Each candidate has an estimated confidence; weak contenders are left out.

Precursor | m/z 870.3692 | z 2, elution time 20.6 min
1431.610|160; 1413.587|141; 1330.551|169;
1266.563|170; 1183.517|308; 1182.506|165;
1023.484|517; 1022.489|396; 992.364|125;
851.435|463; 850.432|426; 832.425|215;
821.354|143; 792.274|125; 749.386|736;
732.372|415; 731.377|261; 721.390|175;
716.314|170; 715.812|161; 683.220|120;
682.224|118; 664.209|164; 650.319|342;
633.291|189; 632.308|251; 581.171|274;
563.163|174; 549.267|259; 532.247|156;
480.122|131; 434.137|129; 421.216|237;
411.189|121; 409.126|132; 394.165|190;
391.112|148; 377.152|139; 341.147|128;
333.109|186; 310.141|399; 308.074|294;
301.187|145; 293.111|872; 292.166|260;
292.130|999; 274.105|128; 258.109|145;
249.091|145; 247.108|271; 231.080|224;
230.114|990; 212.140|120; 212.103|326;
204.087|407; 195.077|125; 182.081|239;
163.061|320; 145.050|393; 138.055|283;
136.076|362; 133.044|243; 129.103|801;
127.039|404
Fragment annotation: 182.081 -> y1, 310.141 -> y2, 411.189 -> y3, 292.166 -> b2, 421.216 -> b3, 549.267 -> b4, 650.319 -> b5, 749.386 -> b6, 850.432 -> b7, 1022.489 -> b9, 1182.506 -> b10, 715.812 -> b12 2+, 292.130 -> y2-H2O, 293.111 -> y2-NH3, 394.165 -> y3-NH3, 532.247 -> b4-NH3, 632.308 -> b5-H2O, 633.291 -> b5-NH3, 731.377 -> b6-H2O, 832.425 -> b7-H2O, 1413.587 -> b12-NH3, 721.390 -> a6, 274.105 -> internal-TGD, 377.152 -> internal-M[+15.9949]TQ, 434.137 -> internal-TGDC[+57.0215], 480.122 -> internal-GDC[+57.0215]M[+15.9949], 133.044 -> Imm-C(cam), 136.076 -> Imm-Y, 716.314 -> b12 2+ iso1, 851.435 -> b7 iso1
Likeliest peptide: KYEQTVTGDC[+57.0215]M[+15.9949]TQY [confident]
Chemical formula: C72H110N18O28S2 | Calculated mass: 1738.7178 Da | Matched intensity: 50% | Bonds covered: 11 of 13 | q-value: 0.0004 | Neutral mass: 1738.724 Da | Specificity: one end was not made by the enzyme

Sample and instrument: Peptides were generated by digestion with trypsin. Instrument = Q Exactive HF.